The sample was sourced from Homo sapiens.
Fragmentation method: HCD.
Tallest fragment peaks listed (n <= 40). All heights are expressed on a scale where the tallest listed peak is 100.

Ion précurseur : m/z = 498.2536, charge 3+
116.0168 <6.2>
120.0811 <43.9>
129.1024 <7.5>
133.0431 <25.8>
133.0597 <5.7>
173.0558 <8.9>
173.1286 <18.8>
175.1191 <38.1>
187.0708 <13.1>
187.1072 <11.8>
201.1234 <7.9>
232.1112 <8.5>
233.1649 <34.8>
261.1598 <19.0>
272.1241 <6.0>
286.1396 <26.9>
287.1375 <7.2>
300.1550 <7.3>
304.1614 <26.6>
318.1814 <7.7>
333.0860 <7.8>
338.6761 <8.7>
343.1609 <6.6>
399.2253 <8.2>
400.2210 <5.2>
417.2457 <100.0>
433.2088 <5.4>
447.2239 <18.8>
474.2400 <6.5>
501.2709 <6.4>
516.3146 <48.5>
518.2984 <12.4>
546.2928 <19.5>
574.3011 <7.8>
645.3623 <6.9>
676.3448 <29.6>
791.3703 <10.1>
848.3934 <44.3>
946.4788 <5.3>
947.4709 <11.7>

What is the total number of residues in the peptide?
13 residues.

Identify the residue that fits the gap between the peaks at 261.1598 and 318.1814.
The interval measures 57.0216 and matches glycine (G), residue mass 57.0215.

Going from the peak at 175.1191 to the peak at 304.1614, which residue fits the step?
Gap 129.0423: glutamate (E), residue mass 129.0426.

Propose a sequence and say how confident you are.
FLGEVVGDC(cam)VLER
Probability correct: 0.99
Other contenders: none

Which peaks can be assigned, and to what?
ion	m/z
y1	175.1191
y2	304.1614
y3	417.2457
y4	516.3146
y5	676.3448
y5(2+)	338.6761
y6	791.3703
y7	848.3934
b2	261.1598
b3	318.1814
b4	447.2239
b5	546.2928
b6	645.3623
y2-NH3	287.1375
y3-NH3	400.2210
a2	233.1649
a5	518.2984
internal-GD	173.0558
internal-GE	187.0708
internal-VGD	272.1241
internal-GEV	286.1396
internal-LGE	300.1550
internal-GDC(cam)	333.0860
internal-LGEV	399.2253
imm(F)	120.0811
imm(C(cam))	133.0431

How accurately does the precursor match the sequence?
Error -0.1 ppm vs. calculated m/z 498.2537.